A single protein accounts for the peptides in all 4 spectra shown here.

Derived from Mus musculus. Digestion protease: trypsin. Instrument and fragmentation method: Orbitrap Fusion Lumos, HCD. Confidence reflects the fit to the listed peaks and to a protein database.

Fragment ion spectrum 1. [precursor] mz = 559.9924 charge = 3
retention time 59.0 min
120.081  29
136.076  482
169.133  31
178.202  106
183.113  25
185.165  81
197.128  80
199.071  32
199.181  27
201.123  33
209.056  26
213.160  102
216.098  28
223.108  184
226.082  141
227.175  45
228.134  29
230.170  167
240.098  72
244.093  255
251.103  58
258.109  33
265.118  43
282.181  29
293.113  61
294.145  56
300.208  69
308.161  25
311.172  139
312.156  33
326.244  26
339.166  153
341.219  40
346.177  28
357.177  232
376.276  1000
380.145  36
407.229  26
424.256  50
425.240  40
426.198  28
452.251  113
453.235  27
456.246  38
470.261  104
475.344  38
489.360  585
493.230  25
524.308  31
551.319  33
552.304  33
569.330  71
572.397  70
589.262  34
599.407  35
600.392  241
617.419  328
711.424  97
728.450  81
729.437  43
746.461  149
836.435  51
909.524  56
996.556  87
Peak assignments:
- y1, 376.276
- y2, 489.360
- y3, 617.419
- y4, 746.461
- y5, 909.524
- y6, 996.556
- b2, 244.093
- b3, 357.177
- b4, 470.261
- b5, 569.330
- y3-H2O, 599.407
- y3-NH3, 600.392
- y4-H2O, 728.450
- y4-NH3, 729.437
- b2-H2O, 226.082
- b3-H2O, 339.166
- b4-H2O, 452.251
- b4-NH3, 453.235
- b5-H2O, 551.319
- b5-NH3, 552.304
- a2, 216.098
- int. LS-H2O, 183.113
- int. LV-CO, 185.165
- int. IL-CO, 199.181
- int. LS, 201.123
- int. LV, 213.160
- int. SY-CO, 223.108
- int. IL, 227.175
- int. NI, 228.134
- int. EQ-H2O, 240.098
- int. SY, 251.103
- int. EQ, 258.109
- int. YE-CO, 265.118
- int. YE, 293.113
- int. ILV, 326.244
- int. NIL, 341.219
- int. SYE, 380.145
- int. LSYE, 493.230
- imm. Y, 136.076
- tag ion, 230.170
Possible sequences:
#1 ENILVLSYEQLK[TMT6plex] (99%)

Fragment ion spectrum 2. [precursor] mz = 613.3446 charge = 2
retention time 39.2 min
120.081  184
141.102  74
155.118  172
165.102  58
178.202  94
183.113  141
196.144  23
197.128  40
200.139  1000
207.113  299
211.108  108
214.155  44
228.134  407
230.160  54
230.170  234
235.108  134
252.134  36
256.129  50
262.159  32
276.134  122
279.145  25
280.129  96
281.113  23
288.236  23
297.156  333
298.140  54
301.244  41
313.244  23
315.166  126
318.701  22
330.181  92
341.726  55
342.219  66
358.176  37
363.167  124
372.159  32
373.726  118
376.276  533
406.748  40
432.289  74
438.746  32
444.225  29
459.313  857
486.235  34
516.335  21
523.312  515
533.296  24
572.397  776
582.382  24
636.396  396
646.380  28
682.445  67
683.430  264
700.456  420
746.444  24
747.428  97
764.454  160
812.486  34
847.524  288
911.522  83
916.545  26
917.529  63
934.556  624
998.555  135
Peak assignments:
- y1, 376.276
- y2, 523.312
- y3, 636.396
- y4, 764.454
- y5, 911.522
- y6, 998.555
- b2, 228.134
- b3, 315.166
- y2-CH4SO, 459.313
- y3-CH4SO, 572.397
- y4-CH4SO, 700.456
- y4-H2O, 746.444
- y4-NH3, 747.428
- y5-CH4SO, 847.524
- y6-CH4SO, 934.556
- b2-NH3, 211.108
- b3-H2O, 297.156
- b3-NH3, 298.140
- b4-H2O, 444.225
- a2, 200.139
- int. SF-CO, 207.113
- int. SF, 235.108
- int. FQ, 276.134
- int. SFQ, 363.167
- imm. F, 120.081
- tag ion, 230.170
Possible sequences:
#1 NISFQIM[Oxidation]K[TMT6plex] (99%)

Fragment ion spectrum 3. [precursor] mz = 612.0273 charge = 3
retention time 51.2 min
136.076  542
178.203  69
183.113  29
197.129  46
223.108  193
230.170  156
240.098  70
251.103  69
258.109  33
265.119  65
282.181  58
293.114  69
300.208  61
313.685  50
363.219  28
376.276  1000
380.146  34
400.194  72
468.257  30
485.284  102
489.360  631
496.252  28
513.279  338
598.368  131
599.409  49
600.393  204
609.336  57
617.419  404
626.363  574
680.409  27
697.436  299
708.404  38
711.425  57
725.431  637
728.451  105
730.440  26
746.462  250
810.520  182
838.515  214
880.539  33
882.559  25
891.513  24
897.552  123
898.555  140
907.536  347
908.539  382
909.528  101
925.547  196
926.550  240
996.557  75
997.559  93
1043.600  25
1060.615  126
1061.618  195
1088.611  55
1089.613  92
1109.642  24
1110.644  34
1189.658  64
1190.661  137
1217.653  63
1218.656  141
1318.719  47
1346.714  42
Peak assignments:
- y1, 376.276
- y2, 489.360
- y3, 617.419
- y4, 746.462
- y5, 909.528
- y6, 996.557
- y7, 1109.642
- b3, 400.194
- b4, 513.279
- b5, 626.363
- b5²⁺, 313.685
- b6, 725.431
- b6²⁺, 363.219
- b7, 838.515
- b8, 925.547
- b9, 1088.611
- b10, 1217.653
- b10²⁺, 609.336
- y3-H2O, 599.409
- y3-NH3, 600.393
- y4-H2O, 728.451
- y5-H2O, 891.513
- b4-NH3, 496.252
- b6-NH3, 708.404
- b8-H2O, 907.536
- a4, 485.284
- a5, 598.368
- a6, 697.436
- a7, 810.520
- a8, 897.552
- a9, 1060.615
- a10, 1189.658
- int. SY-CO, 223.108
- int. EQ-H2O, 240.098
- int. SY, 251.103
- int. EQ, 258.109
- int. YE-CO, 265.119
- int. YE, 293.114
- int. SYE, 380.146
- imm. Y, 136.076
- tag ion, 230.170
- a8 13C, 898.555
- b8-H2O 13C, 908.539
- y6 13C, 997.559
- y7 13C, 1110.644
Possible sequences:
#1 RENILVLSYEQLK[TMT6plex] (99%)

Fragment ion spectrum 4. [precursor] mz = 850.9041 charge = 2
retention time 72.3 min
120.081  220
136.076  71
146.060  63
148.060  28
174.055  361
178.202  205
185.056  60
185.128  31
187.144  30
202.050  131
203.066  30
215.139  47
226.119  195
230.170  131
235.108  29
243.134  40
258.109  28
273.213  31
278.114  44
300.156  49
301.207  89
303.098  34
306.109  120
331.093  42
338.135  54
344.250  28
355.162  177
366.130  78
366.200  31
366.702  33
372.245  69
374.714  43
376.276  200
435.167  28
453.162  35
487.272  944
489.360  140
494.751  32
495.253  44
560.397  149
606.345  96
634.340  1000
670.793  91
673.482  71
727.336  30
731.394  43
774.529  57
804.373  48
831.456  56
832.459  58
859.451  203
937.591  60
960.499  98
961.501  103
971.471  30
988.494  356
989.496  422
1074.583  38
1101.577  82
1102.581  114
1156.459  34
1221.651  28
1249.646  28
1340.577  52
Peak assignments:
- y1, 148.060
- y2, 366.130
- y3, 453.162
- b1, 301.207
- b2, 372.245
- b3, 487.272
- b4, 634.340
- b5, 731.394
- b6, 859.451
- b7, 988.494
- b8, 1101.577
- b7-NH3, 971.471
- a1, 273.213
- a2, 344.250
- a4, 606.345
- a6, 831.456
- a7, 960.499
- int. EL-CO, 215.139
- int. PQ, 226.119
- int. FS, 235.108
- int. EL, 243.134
- int. QE, 258.109
- int. SW[Dioxidation]-CO, 278.114
- int. SW[Dioxidation], 306.109
- int. PQE, 355.162
- imm. F, 120.081
- tag ion, 230.170
- a6 13C, 832.459
- a7 13C, 961.501
- b7 13C, 989.496
Possible sequences:
#1 [TMT6plex]-AADFPQELFSW[Dioxidation]E (90%)

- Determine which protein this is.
  Sulfotransferase 2A8 (Sult2a8, Q8BGL3).

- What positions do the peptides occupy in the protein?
  RENILVLSYEQLK (176-188), ENILVLSYEQLK (177-188), NISFQIMK (217-224), AADFPQELFSWE (271-282).

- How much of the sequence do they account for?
  33 of 282 residues covered (12%).